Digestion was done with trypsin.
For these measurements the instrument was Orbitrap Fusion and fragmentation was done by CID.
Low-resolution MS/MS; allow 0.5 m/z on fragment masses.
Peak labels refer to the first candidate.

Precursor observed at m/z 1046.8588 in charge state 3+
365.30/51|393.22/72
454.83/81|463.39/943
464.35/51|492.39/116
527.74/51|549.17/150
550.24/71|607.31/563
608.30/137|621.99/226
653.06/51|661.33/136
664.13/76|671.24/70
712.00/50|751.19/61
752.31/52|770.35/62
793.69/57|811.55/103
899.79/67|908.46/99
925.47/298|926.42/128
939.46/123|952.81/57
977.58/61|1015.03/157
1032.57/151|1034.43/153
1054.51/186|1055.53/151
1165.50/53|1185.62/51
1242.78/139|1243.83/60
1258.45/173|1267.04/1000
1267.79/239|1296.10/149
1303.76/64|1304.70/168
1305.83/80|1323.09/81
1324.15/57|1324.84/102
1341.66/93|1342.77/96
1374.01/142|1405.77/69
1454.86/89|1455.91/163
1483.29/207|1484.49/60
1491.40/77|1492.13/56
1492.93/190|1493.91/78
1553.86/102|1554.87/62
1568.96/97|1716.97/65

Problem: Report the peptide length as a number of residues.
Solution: Peptide length = 25 residues.

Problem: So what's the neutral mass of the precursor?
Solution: The value is 3137.555 Da, the product of (m/z − 1.00728) and 3.

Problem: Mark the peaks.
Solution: 1267.04 is y22^2, 463.39 is y7^2, 607.31 is b3, 925.47 is y7, 621.99 is b9^2, 1054.51 is b7, 1304.70 is y11-NH3, 1055.53 is b7 isotope, 549.17 is y4, 1296.10 is b21^2, 1374.01 is y24^2, 608.30 is b3 isotope, 661.33 is y11^2, 926.42 is y7 isotope, 939.46 is b6, 492.39 is b2, 811.55 is b5, 1553.86 is b12, 908.46 is y7-NH3, 1342.77 is b10 isotope, 1341.66 is b10, 1454.86 is b11, 1305.83 is y11-NH3 isotope, 393.22 is b1, 550.24 is y4 isotope, 1405.77 is y12-NH3, 1716.97 is b13, 1303.76 is y11-H2O, 1554.87 is b12 isotope, 977.58 is y17^2, 793.69 is y13^2, 365.30 is a1, 527.74 is b7^2, 1185.62 is b8, 712.00 is y12^2

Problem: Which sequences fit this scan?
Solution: [TMT6plex]-YVDGFQDMGVLVYTPAIDGYRPYNR
Chance of being right: 0.99